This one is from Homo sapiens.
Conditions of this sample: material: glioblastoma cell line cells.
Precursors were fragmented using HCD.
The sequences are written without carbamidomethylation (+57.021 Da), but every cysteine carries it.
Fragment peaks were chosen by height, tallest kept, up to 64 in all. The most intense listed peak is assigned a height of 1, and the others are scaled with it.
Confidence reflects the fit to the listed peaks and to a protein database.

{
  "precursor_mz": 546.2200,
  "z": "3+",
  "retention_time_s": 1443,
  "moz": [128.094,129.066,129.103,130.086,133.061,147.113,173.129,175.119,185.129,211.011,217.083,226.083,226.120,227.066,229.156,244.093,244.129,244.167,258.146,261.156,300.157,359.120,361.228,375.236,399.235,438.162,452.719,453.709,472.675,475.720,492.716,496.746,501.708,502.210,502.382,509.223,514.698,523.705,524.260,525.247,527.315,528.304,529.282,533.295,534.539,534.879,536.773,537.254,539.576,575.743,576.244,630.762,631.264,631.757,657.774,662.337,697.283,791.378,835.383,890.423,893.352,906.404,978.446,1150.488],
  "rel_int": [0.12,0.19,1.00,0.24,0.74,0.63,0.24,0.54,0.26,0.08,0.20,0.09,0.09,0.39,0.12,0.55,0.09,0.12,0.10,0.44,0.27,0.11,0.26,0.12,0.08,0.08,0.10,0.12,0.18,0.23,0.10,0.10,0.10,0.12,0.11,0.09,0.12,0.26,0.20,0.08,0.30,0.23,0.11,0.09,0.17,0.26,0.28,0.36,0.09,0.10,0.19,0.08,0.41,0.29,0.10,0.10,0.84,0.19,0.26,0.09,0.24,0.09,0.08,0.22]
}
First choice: DQDQDEDEEEKEK
Assignment confidence: very high, 99%
Other contenders: none
Elemental formula: C63H97N17O34; Mass error: -0.1 ppm; Share of listed intensity explained: 38%; Species: Homo sapiens; Precursor neutral mass: 1635.638 Da; Stretches of unproven order: D1-Q2, D5-E6, E10-E12
Peak labels:
| m/z | ion |
|---|---|
| 129.103 | y1-H2O |
| 130.086 | y1-NH3 |
| 147.113 | y1 |
| 226.083 | b2-H2O |
| 227.066 | b2-NH3 |
| 244.093 | b2 |
| 258.146 | y2-H2O |
| 359.120 | b3 |
| 453.709 | y7++ |
| 509.223 | y8-H2O++ |
| 533.295 | y4 |
| 575.743 | y9++ |
| 630.762 | y10-H2O++ |
| 631.264 | y10-NH3++ |
| 662.337 | y5 |
| 697.283 | y11++ |
| 791.378 | y6 |
| 906.404 | y7 |
| 1150.488 | y9 |